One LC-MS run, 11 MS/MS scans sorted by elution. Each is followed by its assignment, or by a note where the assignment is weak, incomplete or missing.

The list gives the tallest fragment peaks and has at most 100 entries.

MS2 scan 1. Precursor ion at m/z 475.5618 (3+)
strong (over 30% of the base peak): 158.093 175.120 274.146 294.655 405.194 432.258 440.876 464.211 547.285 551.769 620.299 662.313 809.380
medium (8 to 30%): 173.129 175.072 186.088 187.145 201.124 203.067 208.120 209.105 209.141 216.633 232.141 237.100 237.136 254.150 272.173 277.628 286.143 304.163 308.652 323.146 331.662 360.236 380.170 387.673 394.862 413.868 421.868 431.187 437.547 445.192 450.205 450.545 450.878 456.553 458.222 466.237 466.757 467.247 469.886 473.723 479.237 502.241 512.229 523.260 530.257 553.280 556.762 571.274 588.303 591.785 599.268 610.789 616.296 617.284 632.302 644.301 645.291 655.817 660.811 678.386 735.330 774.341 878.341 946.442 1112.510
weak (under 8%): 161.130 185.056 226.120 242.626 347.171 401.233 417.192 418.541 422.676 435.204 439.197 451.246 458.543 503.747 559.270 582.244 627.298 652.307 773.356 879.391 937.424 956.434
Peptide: NAH[Carbamidomethyl]VHFDDKER, probability 70%
Precursor neutral mass: 1423.664 Da
Interpreted peaks:
158.09 → a2
175.12 → y1
186.09 → b2
208.12 → y3-NH3²⁺
209.14 → int. VH-CO
216.63 → y3²⁺
237.14 → int. VH
274.15 → y4²⁺
304.16 → y2
308.65 → b5²⁺
323.15 → y5-NH3²⁺
331.66 → y5²⁺
380.17 → b3
405.19 → y6²⁺
413.87 → y9³⁺
431.19 → b7-NH3²⁺
432.26 → y3
437.55 → y10³⁺
451.25 → a4
469.89 → precursor-NH3³⁺
473.72 → y7²⁺
479.24 → b4
523.26 → y8²⁺
530.26 → y4-NH3
547.29 → y4
588.30 → a5
599.27 → b5-NH3
616.30 → b5
620.30 → y9²⁺
644.30 → y5-H2O
645.29 → y5-NH3
655.82 → y10²⁺
662.31 → y5
809.38 → y6
946.44 → y7

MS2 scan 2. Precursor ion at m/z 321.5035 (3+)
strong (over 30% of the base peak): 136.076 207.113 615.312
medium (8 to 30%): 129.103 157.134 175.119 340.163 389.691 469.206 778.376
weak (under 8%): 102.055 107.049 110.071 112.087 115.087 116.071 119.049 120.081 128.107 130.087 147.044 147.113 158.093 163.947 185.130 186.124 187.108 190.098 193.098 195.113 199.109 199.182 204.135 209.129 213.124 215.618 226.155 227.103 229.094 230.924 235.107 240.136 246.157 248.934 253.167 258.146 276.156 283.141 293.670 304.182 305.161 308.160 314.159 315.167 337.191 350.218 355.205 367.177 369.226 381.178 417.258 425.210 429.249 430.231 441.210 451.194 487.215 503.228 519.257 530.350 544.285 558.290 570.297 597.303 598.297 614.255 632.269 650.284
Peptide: LAYGD[Dehydrated]GKEK, probability 60% / LAYGDGKE[Dehydrated]K, probability 25%
The site of the modification is ambiguous.
Precursor neutral mass: 961.489 Da
Interpreted peaks, taking the likeliest candidate:
102.06 → imm E
129.10 → y1-H2O
130.09 → y1-NH3
136.08 → imm Y
147.11 → y1
157.13 → a2
185.13 → b2
186.12 → int. GK
207.11 → int. AY-CO
235.11 → int. AY
258.15 → y2-H2O
276.16 → y2
283.14 → int. D[Dehydrated]GK
308.16 → y6²⁺
315.17 → int. GKE
340.16 → int. GD[Dehydrated]GK
381.18 → y7-NH3²⁺
389.69 → y7²⁺
425.21 → y8²⁺
558.29 → y5
597.30 → y6-H2O
615.31 → y6
778.38 → y7

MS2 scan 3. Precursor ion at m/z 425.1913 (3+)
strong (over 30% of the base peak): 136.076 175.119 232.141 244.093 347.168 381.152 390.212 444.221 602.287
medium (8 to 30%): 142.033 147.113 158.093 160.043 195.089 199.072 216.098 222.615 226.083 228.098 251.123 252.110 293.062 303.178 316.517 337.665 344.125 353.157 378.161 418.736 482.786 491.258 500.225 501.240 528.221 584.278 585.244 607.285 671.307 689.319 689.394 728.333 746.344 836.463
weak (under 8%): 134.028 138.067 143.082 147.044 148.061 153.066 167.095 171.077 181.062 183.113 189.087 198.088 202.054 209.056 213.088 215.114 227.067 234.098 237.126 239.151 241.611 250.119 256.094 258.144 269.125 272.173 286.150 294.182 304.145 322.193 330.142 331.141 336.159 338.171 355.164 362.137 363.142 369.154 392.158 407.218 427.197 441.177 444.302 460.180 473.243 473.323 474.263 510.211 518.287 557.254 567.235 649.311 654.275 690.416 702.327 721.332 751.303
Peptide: HGGEFGSE[Dehydrated]TSQR, probability 85%
Formula: C52H76N18O20 | Precursor neutral mass: 1272.552 Da
Interpreted peaks:
158.09 → y1-NH3
167.10 → a2
175.12 → y1
195.09 → b2
226.08 → int. GGE-H2O
234.10 → b3-H2O
237.13 → y4-H2O²⁺
244.09 → int. GGE
252.11 → b3
256.09 → int. GSE[Dehydrated]
286.15 → y2-NH3
303.18 → y2
336.16 → y6-H2O²⁺
353.16 → a4
363.14 → b4-H2O
381.15 → b4
390.21 → y3
392.16 → b8²⁺
473.24 → y4-H2O
491.26 → y4
500.23 → a5
510.21 → b5-H2O
528.22 → b5
567.24 → b6-H2O
584.28 → y5-H2O
585.24 → b6
602.29 → y5
671.31 → y6-H2O
689.32 → y6
728.33 → y7-H2O
746.34 → y7

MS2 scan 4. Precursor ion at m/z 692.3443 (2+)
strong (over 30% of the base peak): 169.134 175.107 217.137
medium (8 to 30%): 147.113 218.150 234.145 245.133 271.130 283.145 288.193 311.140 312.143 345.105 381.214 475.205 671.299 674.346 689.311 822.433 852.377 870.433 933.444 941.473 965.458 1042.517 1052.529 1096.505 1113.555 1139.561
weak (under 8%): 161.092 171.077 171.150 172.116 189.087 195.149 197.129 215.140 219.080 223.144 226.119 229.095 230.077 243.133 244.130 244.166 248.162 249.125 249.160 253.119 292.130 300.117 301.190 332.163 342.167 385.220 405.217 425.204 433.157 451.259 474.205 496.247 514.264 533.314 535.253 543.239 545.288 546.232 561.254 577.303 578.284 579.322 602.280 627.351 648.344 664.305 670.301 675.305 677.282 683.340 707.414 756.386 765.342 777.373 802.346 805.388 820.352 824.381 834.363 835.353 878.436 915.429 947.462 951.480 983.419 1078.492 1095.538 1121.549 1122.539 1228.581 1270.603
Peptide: [Acetyl]-IDATANELEHTK, probability 35%
Precursor neutral mass: 1382.674 Da
Interpreted peaks:
147.11 → y1
243.13 → a2
248.16 → y2
253.12 → b2-H2O
271.13 → b2
342.17 → b3
385.22 → y3
425.20 → b4-H2O
496.25 → b5-H2O
514.26 → y4
627.35 → y5
683.34 → precursor-H2O²⁺
756.39 → y6
870.43 → b8
941.47 → y8
1042.52 → y9
1095.54 → y10-H2O
1113.56 → y10
1228.58 → y11

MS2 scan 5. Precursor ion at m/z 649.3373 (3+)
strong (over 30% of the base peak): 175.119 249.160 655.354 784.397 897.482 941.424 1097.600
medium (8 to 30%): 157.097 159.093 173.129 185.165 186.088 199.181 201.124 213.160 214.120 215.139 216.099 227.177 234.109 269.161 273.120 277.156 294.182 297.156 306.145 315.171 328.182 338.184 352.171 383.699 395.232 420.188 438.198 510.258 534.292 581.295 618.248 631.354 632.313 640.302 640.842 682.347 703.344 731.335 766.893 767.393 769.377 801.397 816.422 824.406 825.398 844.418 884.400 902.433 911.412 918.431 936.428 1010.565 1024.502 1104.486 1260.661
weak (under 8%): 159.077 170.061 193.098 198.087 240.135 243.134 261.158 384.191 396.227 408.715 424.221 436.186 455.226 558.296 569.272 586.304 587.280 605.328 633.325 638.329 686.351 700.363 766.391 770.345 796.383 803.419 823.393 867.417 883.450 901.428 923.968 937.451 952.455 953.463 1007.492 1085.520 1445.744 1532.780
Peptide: VGGTVSGQYSLIEPD[Dehydrated]GTKR, probability 45% / VGGTVSGQYSLIEPDGT[Dehydrated]KR, probability 40%
The site of the modification is ambiguous.
Precursor neutral mass: 1944.990 Da
Interpreted peaks, taking the likeliest candidate:
157.10 → b2
175.12 → y1
198.09 → int. GGT-H2O
214.12 → b3
216.10 → int. GGT
273.12 → int. SGQ
297.16 → b4-H2O
315.17 → b4
328.18 → y6²⁺
383.70 → y7-H2O²⁺
384.19 → y7-NH3²⁺
396.23 → b5-H2O
436.19 → int. SGQY
558.30 → b7
638.33 → y6-NH3
655.35 → y6
686.35 → b8
766.39 → y7-H2O
766.89 → y14²⁺
767.39 → y14²⁺ M+1
784.40 → y7
816.42 → y15²⁺
897.48 → y8
918.43 → b10-H2O
923.97 → y18²⁺
1010.57 → y9
1097.60 → y10
1260.66 → y11
1445.74 → y13
1532.78 → y14

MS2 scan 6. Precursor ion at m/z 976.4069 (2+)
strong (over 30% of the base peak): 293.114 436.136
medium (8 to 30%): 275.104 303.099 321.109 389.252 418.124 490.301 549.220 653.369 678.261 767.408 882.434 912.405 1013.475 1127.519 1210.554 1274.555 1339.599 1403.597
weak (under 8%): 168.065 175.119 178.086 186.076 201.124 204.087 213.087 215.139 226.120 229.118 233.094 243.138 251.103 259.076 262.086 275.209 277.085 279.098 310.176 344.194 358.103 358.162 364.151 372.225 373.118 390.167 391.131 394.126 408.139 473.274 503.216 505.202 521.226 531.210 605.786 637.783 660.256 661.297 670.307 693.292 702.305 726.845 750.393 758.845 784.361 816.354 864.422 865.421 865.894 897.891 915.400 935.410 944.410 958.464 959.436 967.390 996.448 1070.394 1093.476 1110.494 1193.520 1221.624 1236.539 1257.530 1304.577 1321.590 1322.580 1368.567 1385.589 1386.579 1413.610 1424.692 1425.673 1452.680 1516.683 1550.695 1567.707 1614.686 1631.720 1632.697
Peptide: [Acetyl]-DYDIEM[Oxidation]NMDNYTNKK, probability 80%
Precursor neutral mass: 1950.799 Da
Interpreted peaks:
201.12 → int. DI-CO
229.12 → int. DI
251.10 → int. YD-CO
259.08 → int. EM[Oxidation]-H2O
262.09 → int. M[Oxidation]N
275.21 → y2
277.09 → int. EM[Oxidation]
279.10 → int. YD
293.11 → a2
303.10 → b2-H2O
321.11 → b2
344.19 → int. TNK
358.16 → int. DIE
372.23 → y3-NH3
373.12 → int. EM[Oxidation]N-H2O
389.25 → y3
391.13 → int. EM[Oxidation]N
408.14 → a3
418.12 → b3-H2O
436.14 → b3
473.27 → y4-NH3
490.30 → y4
505.20 → int. DIEM[Oxidation]
521.23 → a4
531.21 → b4-H2O
549.22 → b4
605.79 → y10-CH4SO²⁺
637.78 → y10²⁺
653.37 → y5
660.26 → b5-H2O
670.31 → y11-CH4SO²⁺
678.26 → b5
693.29 → y11-H2O²⁺
702.31 → y11²⁺
726.85 → y12-CH4SO²⁺
758.85 → y12²⁺
767.41 → y6
784.36 → y13-CH4SO²⁺
816.35 → y13²⁺
864.42 → y7-H2O
865.89 → y14-CH4SO²⁺
882.43 → y7
897.89 → y14²⁺
944.41 → precursor-CH4SO²⁺
996.45 → y8-NH3
1013.48 → y8
1070.39 → b8
1110.49 → y9-NH3
1127.52 → y9
1210.55 → y10-CH4SO
1257.53 → y10-NH3
1274.56 → y10
1339.60 → y11-CH4SO
1385.59 → y11-H2O
1386.58 → y11-NH3
1403.60 → y11
1452.68 → y12-CH4SO
1516.68 → y12
1567.71 → y13-CH4SO
1614.69 → y13-NH3
1631.72 → y13

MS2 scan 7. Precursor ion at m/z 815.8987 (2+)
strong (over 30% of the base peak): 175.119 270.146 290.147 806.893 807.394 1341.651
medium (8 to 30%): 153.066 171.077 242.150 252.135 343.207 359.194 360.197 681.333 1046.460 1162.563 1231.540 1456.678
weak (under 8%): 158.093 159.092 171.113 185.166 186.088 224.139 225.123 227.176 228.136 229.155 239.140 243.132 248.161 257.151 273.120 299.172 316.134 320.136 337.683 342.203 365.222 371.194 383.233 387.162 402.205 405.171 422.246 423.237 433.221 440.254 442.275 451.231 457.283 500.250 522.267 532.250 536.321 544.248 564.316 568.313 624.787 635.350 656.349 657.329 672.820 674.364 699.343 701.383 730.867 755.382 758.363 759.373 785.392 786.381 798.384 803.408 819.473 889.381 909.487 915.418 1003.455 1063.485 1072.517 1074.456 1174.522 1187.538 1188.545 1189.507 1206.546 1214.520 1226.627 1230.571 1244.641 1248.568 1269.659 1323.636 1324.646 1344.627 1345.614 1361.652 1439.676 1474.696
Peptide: [Acetyl]-AGVLGQMEELRDDR, probability 85%
Formula: C66H111N21O25S | Precursor neutral mass: 1629.783 Da
Interpreted peaks:
153.07 → b2-H2O
158.09 → y1-NH3
171.08 → b2
171.11 → int. LG
175.12 → y1
186.09 → int. GQ
225.12 → int. EL-H2O
242.15 → a3
243.13 → int. EL
252.14 → b3-H2O
270.15 → b3
273.12 → y2-NH3
290.15 → y2
299.17 → int. LGQ
365.22 → b4-H2O
383.23 → b4
387.16 → y3-H2O
405.17 → y3
422.25 → b5-H2O
440.25 → b5
500.25 → int. LRDD
532.25 → y8²⁺
544.25 → y4-NH3
568.31 → b6
624.79 → y10²⁺
656.35 → y5-H2O
657.33 → y5-NH3
672.82 → y11-NH3²⁺
674.36 → y5
681.33 → y11²⁺
699.34 → b7
730.87 → y12²⁺
759.37 → y13²⁺
785.39 → y6-H2O
786.38 → y6-NH3
803.41 → y6
806.89 → precursor-H2O²⁺
807.39 → precursor-NH3²⁺
915.42 → y7-NH3
1046.46 → y8-NH3
1063.49 → y8
1174.52 → y9-NH3
1226.63 → b11
1230.57 → y10-H2O
1231.54 → y10-NH3
1248.57 → y10
1323.64 → b12-H2O
1324.65 → b12-H2O M+1
1341.65 → b12
1344.63 → y11-NH3
1361.65 → y11
1456.68 → b13

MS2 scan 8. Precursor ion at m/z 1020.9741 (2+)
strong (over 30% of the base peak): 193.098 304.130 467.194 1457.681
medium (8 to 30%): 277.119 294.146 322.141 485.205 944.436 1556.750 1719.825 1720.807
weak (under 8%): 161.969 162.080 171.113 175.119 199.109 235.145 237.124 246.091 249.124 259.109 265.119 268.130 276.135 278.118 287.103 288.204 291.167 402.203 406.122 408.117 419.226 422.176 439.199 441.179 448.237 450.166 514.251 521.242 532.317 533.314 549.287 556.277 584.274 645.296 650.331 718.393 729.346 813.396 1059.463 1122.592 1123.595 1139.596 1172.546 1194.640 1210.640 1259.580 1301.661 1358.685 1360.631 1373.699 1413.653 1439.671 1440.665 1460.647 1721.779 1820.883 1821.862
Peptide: [Carbamidomethyl]-YTYVPTSLDMYTTC[Carbamidomethyl]LR, probability 70%
Precursor neutral mass: 2039.934 Da
Interpreted peaks:
171.11 → int. PT-CO
175.12 → y1
193.10 → a1
199.11 → int. PT
237.12 → int. TY-CO
265.12 → int. TY
288.20 → y2
294.15 → a2
304.13 → b2-H2O
322.14 → b2
448.24 → y3
467.19 → b3-H2O
485.21 → b3
514.25 → int. PTSLD
549.29 → y4
556.28 → a4
584.27 → b4
645.30 → int. PTSLDM
650.33 → y5
729.35 → y12²⁺
813.40 → y6
944.44 → y7
1059.46 → y8
1172.55 → y9
1259.58 → y10
1360.63 → y11
1439.67 → y12-H2O
1440.67 → y12-NH3
1457.68 → y12
1556.75 → y13
1719.83 → y14

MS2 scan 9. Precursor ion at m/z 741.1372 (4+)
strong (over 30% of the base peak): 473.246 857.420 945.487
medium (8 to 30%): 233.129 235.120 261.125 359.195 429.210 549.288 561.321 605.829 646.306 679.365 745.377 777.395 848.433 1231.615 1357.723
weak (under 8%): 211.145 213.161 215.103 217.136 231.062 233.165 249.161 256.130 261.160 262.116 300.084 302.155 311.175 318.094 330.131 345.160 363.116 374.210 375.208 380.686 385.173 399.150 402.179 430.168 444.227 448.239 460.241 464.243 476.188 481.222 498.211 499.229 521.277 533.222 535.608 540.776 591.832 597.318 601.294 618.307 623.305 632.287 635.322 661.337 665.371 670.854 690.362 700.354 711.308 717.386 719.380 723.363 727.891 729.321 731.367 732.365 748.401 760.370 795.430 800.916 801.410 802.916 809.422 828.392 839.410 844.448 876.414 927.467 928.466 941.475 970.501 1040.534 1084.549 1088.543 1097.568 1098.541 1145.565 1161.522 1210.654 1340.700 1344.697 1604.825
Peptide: no confident match
Precursor neutral mass: 2960.520 Da

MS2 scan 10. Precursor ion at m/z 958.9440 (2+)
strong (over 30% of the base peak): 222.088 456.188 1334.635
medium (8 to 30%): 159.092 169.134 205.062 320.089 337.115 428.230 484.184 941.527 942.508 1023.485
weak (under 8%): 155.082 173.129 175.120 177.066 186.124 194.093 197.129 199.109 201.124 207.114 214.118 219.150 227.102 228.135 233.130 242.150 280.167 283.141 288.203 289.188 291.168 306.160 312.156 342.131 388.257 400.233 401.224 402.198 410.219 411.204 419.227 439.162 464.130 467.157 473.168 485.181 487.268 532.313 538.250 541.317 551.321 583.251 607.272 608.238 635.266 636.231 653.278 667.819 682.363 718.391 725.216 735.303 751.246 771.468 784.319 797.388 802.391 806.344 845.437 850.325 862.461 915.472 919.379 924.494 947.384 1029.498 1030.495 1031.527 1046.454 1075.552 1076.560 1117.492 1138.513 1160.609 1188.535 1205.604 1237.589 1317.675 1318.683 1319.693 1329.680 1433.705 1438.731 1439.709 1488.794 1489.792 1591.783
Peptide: QADFVPVDPEDMYVAAK with a sodium ion in place of a proton (+21.982 Da) (unlocalised), probability 90%
Protein match: Transferrin (692564, O97158) | Protein's organism: Bombyx mori | Precursor neutral mass: 1915.873 Da
Interpreted peaks:
201.12 → y2-NH3
242.15 → int. VAA
289.19 → y3
312.16 → int. PVD
320.09 → b3-NH3
337.12 → b3
342.13 → int. DPE
388.26 → y4
456.19 → a4
467.16 → b4-NH3
484.18 → b4
538.25 → int. PVDPE
551.32 → y5
583.25 → b5
653.28 → int. PVDPED
667.82 → y12²⁺
682.36 → y6
735.30 → int. PEDMYV
797.39 → y7
1023.49 → y9
1138.51 → y10
1237.59 → y11
1334.64 → y12
1433.71 → y13

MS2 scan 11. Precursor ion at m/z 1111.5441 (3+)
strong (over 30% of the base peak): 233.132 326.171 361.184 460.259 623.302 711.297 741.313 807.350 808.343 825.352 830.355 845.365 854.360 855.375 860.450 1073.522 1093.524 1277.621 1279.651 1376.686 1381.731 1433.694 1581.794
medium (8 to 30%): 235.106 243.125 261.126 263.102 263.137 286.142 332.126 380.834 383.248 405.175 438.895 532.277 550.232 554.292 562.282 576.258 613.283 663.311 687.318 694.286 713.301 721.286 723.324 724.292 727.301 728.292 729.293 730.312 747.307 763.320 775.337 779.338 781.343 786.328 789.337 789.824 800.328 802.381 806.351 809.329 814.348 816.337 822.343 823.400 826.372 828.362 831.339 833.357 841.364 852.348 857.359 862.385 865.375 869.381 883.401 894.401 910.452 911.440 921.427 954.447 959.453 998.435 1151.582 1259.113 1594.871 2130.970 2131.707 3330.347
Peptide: AFMEALQAGADISM[Oxidation]IGQFGVGFYSSYLVADR picked at isotope +2, probability 85%
Formula: C150H224N36O46S2 | Precursor neutral mass: 3331.610 Da (M+2 peak)
Interpreted peaks:
361.18 → y3
460.26 → y4
550.23 → b5
663.31 → b6
910.45 → y8
1073.52 → y9
1277.62 → y11
1376.69 → y12
1433.69 → y13

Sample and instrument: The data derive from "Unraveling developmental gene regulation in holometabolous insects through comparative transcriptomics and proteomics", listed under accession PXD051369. The material is from Bombyx mori. Digestion was done with trypsin. Acquisition details: instrument Orbitrap Exploris 480, fragmentation HCD.